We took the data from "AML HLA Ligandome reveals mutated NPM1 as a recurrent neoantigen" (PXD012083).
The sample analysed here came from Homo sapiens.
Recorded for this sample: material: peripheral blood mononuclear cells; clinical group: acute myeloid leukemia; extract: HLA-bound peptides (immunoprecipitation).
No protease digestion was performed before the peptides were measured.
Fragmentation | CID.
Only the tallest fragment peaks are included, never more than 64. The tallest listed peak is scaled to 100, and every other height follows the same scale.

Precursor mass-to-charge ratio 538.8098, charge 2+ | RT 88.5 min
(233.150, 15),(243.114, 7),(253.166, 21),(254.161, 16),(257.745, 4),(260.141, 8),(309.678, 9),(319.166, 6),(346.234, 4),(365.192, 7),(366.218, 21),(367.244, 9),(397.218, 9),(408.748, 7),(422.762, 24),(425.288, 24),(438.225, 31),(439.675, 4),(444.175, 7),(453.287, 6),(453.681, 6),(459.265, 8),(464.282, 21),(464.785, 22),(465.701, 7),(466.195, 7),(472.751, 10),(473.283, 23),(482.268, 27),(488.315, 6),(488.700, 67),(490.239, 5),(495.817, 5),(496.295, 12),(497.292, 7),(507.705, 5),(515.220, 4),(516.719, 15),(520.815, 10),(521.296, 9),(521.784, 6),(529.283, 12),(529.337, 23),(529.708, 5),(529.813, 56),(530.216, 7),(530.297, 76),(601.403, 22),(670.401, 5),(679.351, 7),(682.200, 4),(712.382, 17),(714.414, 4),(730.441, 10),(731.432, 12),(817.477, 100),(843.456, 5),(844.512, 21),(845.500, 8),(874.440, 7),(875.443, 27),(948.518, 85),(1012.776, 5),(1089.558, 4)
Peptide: KMSELRVTL
Estimated confidence: near certain, 99%
Modified residues: none | Calculated mass: 1075.6060 Da | Error: -0.9 ppm | Matched intensity: 31% | Bond coverage: 6 of 8 | Organism: Homo sapiens | Observed mass: 1075.605 Da | Order not fixed by the main ion series: R6-V7, T8-L9
Matched peaks: y2 (233.150); y4 (488.315); y5 (601.403); y6 (730.441); y7 (817.477); y8 (948.518); b2 (260.141); b2-NH3 (243.114); precursor-NH3²⁺ (530.297)